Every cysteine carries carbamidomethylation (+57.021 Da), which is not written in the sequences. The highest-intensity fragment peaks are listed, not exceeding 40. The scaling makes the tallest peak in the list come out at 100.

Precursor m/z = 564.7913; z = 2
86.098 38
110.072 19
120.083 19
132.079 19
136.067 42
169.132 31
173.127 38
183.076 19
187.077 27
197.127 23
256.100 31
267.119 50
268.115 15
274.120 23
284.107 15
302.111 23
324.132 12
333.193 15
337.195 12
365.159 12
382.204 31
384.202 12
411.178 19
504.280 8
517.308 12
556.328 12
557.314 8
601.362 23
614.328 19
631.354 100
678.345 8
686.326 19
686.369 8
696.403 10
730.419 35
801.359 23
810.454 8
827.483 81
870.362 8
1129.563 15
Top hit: DWPVNAIASR
Probability: 99%
Competing matches: none
Modifications: none
Monoisotopic mass: 1127.5724 Da
Cleavages seen: 5 of 9
Marked peaks:
y6: 631.354
y8: 827.483
immonium L/I: 86.098
y7: 730.419
internal-PVNA: 382.204
a2: 274.120
b2: 302.111
y6-NH3: 614.328
b2-H2O: 284.107
y3: 333.193
y5: 517.308
y8-NH3: 810.454

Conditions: The protease here was trypsin.